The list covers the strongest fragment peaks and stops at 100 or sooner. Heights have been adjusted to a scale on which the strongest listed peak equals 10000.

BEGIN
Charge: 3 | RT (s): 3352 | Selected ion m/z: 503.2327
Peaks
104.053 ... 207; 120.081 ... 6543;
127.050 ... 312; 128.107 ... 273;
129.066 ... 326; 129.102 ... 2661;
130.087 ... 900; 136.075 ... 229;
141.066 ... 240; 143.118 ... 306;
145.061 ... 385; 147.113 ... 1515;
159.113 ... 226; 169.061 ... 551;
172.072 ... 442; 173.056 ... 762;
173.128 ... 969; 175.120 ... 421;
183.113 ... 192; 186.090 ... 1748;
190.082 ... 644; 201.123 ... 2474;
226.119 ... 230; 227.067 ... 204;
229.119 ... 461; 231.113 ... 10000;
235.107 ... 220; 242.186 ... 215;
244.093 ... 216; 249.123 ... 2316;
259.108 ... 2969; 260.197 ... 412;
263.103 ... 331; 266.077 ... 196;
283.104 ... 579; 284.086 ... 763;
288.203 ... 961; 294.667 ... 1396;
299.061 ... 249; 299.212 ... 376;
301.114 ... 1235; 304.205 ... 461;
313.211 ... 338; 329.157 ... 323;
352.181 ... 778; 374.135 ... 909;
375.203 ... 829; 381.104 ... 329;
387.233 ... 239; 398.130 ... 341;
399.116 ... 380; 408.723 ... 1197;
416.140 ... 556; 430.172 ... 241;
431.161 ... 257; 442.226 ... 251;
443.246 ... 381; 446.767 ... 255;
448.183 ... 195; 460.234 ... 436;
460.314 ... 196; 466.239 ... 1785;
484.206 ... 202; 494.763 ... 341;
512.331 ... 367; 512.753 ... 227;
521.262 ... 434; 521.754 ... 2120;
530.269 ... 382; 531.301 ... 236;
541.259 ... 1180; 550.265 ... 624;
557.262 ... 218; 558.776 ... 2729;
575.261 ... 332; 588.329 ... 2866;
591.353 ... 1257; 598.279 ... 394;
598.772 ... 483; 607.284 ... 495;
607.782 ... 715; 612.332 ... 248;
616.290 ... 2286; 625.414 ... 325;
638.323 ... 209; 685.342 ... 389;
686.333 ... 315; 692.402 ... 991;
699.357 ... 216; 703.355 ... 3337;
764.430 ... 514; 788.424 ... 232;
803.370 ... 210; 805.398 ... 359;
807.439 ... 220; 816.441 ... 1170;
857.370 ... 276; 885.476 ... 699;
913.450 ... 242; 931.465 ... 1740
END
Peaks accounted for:
147.113: y1 +K
375.203: y3 +PM
588.329: y5 +GR
294.667: y5^2
703.355: y6 +D
352.181: y6^2
816.441: y7 +L
408.723: y7^2
931.465: y8 +D
466.239: y8^2
530.269: y9^2 +Q
558.776: y10^2 +G
616.290: y11^2 +D
129.102: y1-18
130.087: y1-17
685.342: y6-18
686.333: y6-17
913.450: y8-18
521.262: y9-18^2
521.754: y9-17^2
550.265: y10-17^2
607.284: y11-18^2
607.782: y11-17^2
259.108: b2-18
374.135: b3-18
431.161: b4-18
249.123: a2
145.061: internal-DG-28
173.056: internal-DG
201.123: internal-DL-28
229.119: internal-DL
235.107: internal-FD-28
244.093: internal-QD
263.103: internal-FD
301.114: internal-DGQ
329.157: internal-DGR
416.140: internal-DGQD
442.226: internal-GRPM
448.183: internal-FDGQ
104.053: immonium M
120.081: immonium F
Best match: EFDGQDLDGRPMK
Confidence: 99%
PTMs: none
Elemental formula: C63H98N18O23S
Theoretical neutral mass: 1506.6773 Da
Error: -0.7 ppm
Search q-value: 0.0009
Source protein: RRM domain-containing protein (NEMVEDRAFT_v1g76367, A7T3T1)
Location: 66-78
Protein's organism: Nematostella vectensis
Measured neutral mass: 1506.676 Da
Stretches of unproven order: E1-F2, G9-R10, P11-M12

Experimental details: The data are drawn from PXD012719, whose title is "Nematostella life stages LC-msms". The sample was sourced from Nematostella vectensis. Proteins were digested with trypsin. Instrument: Q Exactive; fragmentation: HCD.